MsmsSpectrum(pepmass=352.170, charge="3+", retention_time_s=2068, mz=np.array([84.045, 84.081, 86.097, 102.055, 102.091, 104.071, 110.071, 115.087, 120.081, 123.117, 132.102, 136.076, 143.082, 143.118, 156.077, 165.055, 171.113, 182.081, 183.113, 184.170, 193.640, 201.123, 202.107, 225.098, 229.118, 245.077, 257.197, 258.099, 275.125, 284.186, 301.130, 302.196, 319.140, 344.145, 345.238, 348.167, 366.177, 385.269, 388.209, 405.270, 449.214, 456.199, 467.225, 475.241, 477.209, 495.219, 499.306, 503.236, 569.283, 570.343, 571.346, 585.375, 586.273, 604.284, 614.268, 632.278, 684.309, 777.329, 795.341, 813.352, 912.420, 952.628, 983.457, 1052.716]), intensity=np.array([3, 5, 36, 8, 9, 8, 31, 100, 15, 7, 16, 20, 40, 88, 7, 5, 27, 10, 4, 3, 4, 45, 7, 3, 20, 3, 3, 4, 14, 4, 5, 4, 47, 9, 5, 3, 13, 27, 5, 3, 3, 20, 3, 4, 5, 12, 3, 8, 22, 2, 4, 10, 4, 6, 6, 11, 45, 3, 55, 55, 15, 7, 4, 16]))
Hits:
* AAVEDLHHY	0.99
Cleavages seen: 8 of 8
Organism: Homo sapiens
Interpreted peaks:
84.045,Imm-E-H2O
86.097,Imm-L/I
102.055,Imm-E
110.071,Imm-H
115.087,a2+
136.076,Imm-Y
143.082,b2+
143.118,internal AV-CO
171.113,internal AV
182.081,y1+
201.123,internal VE-CO
229.118,internal VE
245.077,internal ED
275.125,internal HH
301.130,y2-H2O+
319.140,y2+
344.145,internal VED
366.177,internal DLH
388.209,internal LHH
456.199,y3+
495.219,internal EDLH
503.236,internal DLHH
569.283,y4+
684.309,y5+
795.341,y6-H2O+
813.352,y6+
912.420,y7+
983.457,y8+

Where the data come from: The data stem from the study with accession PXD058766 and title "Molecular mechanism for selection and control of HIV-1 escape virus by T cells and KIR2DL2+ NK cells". The study covers Homo sapiens and Human immunodeficiency virus 1. Experimental condition: strain: CD4.221-C*12:02; material: B lymphoblastoid cells; treatment: HIV-1 NL4-3 PolV472A infection; genotype: virus Pol V472A mutant; time: 3 days post infection; extract: HLA class I peptides (W6/32 immunoprecipitation); fraction: even fraction pool. Enzyme field: none; sample not digested. Measured on Q Exactive HF.